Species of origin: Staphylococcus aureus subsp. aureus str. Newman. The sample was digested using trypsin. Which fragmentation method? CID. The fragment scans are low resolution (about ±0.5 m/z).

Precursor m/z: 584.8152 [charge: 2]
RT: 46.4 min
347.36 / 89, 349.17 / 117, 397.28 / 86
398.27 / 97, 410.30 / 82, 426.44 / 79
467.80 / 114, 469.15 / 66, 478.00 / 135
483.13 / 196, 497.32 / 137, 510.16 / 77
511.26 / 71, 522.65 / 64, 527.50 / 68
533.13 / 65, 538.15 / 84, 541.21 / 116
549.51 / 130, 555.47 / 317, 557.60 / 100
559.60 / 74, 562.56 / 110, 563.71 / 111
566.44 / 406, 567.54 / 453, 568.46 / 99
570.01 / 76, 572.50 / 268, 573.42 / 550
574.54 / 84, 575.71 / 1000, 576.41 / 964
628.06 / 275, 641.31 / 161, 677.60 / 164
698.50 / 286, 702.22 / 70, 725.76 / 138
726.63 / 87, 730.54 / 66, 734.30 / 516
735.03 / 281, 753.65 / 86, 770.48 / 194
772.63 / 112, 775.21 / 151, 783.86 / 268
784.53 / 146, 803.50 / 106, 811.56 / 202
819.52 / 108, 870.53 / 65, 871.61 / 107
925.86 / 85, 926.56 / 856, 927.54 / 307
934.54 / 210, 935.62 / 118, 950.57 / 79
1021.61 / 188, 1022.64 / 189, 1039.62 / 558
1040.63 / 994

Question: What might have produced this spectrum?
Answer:
1. KNDITSIYSK, 99%

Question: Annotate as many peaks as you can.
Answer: 397.28 = y3; 698.50 = y6; 811.56 = y7; 926.56 = y8; 1040.63 = y9; 572.50 = b5; 772.63 = b7; 1022.64 = b9; 575.71 = precursor-H2O 2+; 927.54 = y8 M+1

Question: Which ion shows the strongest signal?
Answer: m/z 575.71 is assigned as precursor-H2O 2+, that is, the whole peptide after loss of water.

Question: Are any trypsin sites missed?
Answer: 1, namely after K1.

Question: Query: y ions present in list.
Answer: y3, y6, y7, y8 and y9.